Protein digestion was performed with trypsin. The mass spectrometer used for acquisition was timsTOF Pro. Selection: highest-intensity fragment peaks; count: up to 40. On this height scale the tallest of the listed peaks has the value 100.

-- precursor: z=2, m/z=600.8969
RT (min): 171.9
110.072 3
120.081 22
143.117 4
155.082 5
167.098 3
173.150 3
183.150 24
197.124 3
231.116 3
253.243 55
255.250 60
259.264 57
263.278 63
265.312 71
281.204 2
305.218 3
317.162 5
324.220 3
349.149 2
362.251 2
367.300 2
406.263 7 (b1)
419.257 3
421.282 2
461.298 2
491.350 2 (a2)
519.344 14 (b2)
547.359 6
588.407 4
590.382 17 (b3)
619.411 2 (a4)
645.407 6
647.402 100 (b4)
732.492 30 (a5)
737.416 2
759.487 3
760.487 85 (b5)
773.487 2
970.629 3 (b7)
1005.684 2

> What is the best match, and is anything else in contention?
[TMTpro]-TLAGLPLLV
Est. probability: 98%

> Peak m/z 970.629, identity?
m/z 970.629 is assigned as b7, that is, the first 7 residues (TLAGLPL), charge 1+.

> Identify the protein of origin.
Eukaryotic translation initiation factor 5B (Eif5b, A0A8C2LV21), residues 938 to 946; the same sequence is also encoded elsewhere (other genes: 1).

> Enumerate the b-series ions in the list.
b1, b2, b3, b4, b5 and b7.